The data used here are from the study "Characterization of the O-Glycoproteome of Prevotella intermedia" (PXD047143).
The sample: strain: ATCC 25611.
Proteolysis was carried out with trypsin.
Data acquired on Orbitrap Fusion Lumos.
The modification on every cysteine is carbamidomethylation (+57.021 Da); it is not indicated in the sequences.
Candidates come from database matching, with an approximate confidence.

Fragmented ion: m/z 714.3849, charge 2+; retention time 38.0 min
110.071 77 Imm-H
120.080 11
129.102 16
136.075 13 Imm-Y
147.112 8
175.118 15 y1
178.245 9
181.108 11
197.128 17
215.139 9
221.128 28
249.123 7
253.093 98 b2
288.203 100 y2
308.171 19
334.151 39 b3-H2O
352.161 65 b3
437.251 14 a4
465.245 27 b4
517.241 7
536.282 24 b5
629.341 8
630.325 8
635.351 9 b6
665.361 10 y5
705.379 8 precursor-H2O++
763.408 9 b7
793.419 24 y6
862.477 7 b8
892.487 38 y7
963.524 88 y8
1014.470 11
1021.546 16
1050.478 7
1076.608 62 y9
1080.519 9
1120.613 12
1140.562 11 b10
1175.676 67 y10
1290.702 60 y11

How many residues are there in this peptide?
Peptide length = 12 residues.

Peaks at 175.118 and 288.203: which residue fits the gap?
The difference is 113.085, which corresponds to leucine or isoleucine (L/I), residue mass 113.084.

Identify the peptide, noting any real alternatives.
HDVIAVQVYDIR
Certainty: 0.99

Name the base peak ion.
The signal at m/z 288.203 is annotated y2: the last 2 residues (IR), charge 1+.

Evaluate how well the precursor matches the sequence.
Compared with the calculated m/z (714.3857), the error amounts to -1.1 ppm.

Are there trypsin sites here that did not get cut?
Missed cleavages: none.

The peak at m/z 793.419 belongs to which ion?
The ion at m/z 793.419 is y6, corresponding to the last 6 residues (QVYDIR), charge 1+.